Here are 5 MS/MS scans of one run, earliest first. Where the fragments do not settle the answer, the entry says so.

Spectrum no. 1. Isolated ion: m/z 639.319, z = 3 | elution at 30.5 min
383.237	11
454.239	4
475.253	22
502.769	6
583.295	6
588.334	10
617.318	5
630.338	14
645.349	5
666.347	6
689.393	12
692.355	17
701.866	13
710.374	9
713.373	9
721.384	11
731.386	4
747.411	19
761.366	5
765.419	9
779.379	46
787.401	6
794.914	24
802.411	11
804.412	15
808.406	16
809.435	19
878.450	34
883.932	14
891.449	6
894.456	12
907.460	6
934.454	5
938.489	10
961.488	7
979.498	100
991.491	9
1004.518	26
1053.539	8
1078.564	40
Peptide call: KTITLEVESSDTIDNVK, carrying an aluminium ion in place of three protons (+23.958 Da) at an undetermined site
Assignment confidence: probable, 90%
Alternative assignments: none
Explained peaks:
ion	m/z
y4	475.253
y5	588.334
y6	689.393
b6-H2O	692.355
b6	710.374
y7-NH3	787.401
y7	804.412
b7	809.435
y8	891.449
b8	938.489

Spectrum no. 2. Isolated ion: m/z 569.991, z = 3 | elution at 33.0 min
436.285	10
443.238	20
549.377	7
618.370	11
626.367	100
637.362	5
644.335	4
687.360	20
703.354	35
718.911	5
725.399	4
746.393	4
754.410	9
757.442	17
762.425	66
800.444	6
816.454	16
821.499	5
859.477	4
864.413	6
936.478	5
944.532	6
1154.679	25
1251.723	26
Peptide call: ALSGQPPLKLP[Oxidation]FPGNR
Assignment confidence: outside chance, 30%
Alternative assignments: ALSGQPPLKLPFP[Oxidation]GNR, outside chance, 5%; another sequence or form, favoured, 65%
Explained peaks for the first candidate:
ion	m/z
y4	443.238
int(PPLKL)	549.377
y11(2+)	626.367
y6	703.354
y13(2+)	718.911
y14(2+)	762.425
y8	944.532
y10	1154.679
y11	1251.723

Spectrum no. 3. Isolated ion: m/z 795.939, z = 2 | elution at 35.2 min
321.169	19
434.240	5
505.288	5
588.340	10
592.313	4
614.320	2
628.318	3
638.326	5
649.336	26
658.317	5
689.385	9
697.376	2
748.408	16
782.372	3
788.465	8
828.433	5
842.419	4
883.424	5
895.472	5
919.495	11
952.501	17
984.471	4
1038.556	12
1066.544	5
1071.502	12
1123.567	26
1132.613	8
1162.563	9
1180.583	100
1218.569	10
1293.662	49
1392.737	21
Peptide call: VVVLGGNGFVGSAIC[Propionamide]K
Assignment confidence: favoured, 70%
Alternative assignments: another sequence or form, outside chance, 30%
Explained peaks:
ion	m/z
y3	434.240
y4	505.288
y5	592.313
y13-H2O(2+)	638.326
y6	649.336
y7	748.408
y8	895.472
y9	952.501
y10	1066.544
y11	1123.567
y12-H2O	1162.563
y12	1180.583
y13	1293.662
y14	1392.737

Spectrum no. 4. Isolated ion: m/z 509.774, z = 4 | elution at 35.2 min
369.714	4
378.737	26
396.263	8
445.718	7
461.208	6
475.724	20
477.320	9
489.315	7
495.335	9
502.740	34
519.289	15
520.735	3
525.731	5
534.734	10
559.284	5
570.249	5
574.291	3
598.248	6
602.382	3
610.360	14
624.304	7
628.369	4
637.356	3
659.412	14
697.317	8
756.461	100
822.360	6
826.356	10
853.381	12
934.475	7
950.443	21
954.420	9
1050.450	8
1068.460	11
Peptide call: M[Oxidation]VDVLVEQNIVPGIKVDK with an aluminium ion in place of three protons (+23.958 Da); the site is not settled
Assignment confidence: uncertain, 40%
Alternative assignments: another sequence or form, uncertain, 60%
Explained peaks:
ion	m/z
y7(2+)	378.737
int(PGIK)	396.263
b5	598.248
y5	602.382
y6	659.412
b6	697.317
y7	756.461
b7	826.356
b8	954.420
b9-H2O	1050.450
b9	1068.460

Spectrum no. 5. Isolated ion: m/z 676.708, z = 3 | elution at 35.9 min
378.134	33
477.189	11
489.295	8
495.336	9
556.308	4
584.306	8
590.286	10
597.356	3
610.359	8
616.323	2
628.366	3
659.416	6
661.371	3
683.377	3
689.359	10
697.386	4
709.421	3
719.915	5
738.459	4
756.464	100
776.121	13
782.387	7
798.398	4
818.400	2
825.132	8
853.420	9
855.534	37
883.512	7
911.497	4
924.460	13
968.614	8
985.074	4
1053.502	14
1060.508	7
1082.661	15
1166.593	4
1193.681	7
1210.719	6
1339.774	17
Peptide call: M[Dioxidation]VDVLVEQNIVPGIKVDK
Assignment confidence: probable, 85%
Alternative assignments: another sequence or form, outside chance, 15%
Explained peaks:
ion	m/z
b3	378.134
y4	489.295
b5	590.286
y11-NH3(2+)	597.356
int(PGIKVD)	610.359
y6	659.416
y12-H2O(2+)	661.371
b6	689.359
y13(2+)	719.915
y7-H2O	738.459
y7	756.464
b7	818.400
y8	855.534
y16(2+)	883.512
y9	968.614
b9	1060.508
y10	1082.661
y11-NH3	1193.681
y11	1210.719
y12	1339.774

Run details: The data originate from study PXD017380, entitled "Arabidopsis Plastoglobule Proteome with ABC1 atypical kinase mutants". The sample is from Arabidopsis thaliana. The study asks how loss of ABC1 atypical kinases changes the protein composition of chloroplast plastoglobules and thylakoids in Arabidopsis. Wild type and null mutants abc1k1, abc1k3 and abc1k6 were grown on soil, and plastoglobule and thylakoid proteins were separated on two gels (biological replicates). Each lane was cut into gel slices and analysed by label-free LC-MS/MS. Proteins were proteolysed with trypsin. Instrument: Q Exactive.